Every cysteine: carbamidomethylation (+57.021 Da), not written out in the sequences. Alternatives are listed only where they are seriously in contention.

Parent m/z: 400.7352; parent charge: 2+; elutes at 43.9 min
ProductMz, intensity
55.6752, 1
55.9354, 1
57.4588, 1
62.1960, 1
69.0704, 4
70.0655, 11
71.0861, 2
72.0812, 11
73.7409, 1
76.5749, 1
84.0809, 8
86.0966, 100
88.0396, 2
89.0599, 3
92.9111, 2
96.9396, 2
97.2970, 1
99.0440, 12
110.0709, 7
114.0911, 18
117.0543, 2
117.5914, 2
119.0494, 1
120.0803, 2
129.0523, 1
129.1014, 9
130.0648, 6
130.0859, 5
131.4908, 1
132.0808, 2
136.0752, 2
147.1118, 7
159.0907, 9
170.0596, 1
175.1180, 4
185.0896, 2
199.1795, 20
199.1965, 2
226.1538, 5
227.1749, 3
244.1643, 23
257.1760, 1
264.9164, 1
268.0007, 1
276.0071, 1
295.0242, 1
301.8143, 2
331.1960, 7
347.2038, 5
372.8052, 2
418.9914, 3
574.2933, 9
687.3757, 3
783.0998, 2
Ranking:
1. ILGWSPK 0.99
Molecular formula: C39H61N9O9
Intensity explained: 65%
Bond coverage: 5 of 6
Species: Nitrospira moscoviensis
Neutral mass: 799.456 Da
Stretches of unproven order: G3-W4
Peak assignments: y1+ at 147.1118, y2+ at 244.1643, y3+ at 331.1960, y5+ at 574.2933, y6+ at 687.3757, b2+ at 227.1749, y1-H2O+ at 129.1014, y1-NH3+ at 130.0859, y2-H2O+ at 226.1538, a2+ at 199.1795, internal SP at 185.0896, Imm-P at 70.0655, Imm-K-NH3 at 84.0809, Imm-L/I at 86.0966, Imm-W at 159.0907

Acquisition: organism=Nitrospira moscoviensis. Sample details: run type: fraction series; strain: M-1; genome: NZ_CP011801.1; material: cells; medium: NOB mineral salts medium with nitrite; setting: membrane bioreactor, steady state; extract: soluble protein fraction, high pH reversed-phase fractionated; fraction: high pH fraction 6. The sample was digested using trypsin. The instrument was Q Exactive.